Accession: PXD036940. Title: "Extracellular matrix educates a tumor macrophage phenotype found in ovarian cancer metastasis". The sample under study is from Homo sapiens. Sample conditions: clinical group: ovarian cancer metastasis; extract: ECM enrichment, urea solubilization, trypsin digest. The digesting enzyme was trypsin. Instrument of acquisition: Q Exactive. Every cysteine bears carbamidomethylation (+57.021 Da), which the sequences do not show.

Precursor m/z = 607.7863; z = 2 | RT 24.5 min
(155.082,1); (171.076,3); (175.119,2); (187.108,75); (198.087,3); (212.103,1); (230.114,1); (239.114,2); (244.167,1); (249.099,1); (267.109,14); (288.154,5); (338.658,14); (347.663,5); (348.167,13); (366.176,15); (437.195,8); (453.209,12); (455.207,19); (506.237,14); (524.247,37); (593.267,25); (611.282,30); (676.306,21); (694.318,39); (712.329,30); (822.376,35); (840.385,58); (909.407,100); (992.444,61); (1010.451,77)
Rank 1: HEVSASTQSTPA, probability 0.99
Modified residues: none
Molecular formula: C49H79N15O21
Calculated mass: 1213.5575 Da
Precursor error: +0.5 ppm
Matched intensity: 84%
Bonds covered: 9 of 11
Protein: Spectrin beta chain, non-erythrocytic 1 (SPTBN1, Q01082)
Organism: Homo sapiens
Neutral mass: 1213.558 Da
Cleavage: one end was not made by the enzyme
Stretches of unproven order: H1-E2, P11-A12
Ions assigned:
187.11 → y2
212.10 → int TQ-H2O
230.11 → int TQ
239.11 → a2
249.10 → b2-H2O
267.11 → b2
288.15 → y3
347.66 → b7-H2O++
348.17 → b3-H2O
366.18 → b3
453.21 → b4
455.21 → b9-H2O++
506.24 → b5-H2O
524.25 → b5
593.27 → b6-H2O
611.28 → b6
694.32 → b7-H2O
712.33 → b7
822.38 → b8-H2O
840.39 → b8
909.41 → b9-H2O
1010.45 → b10-H2O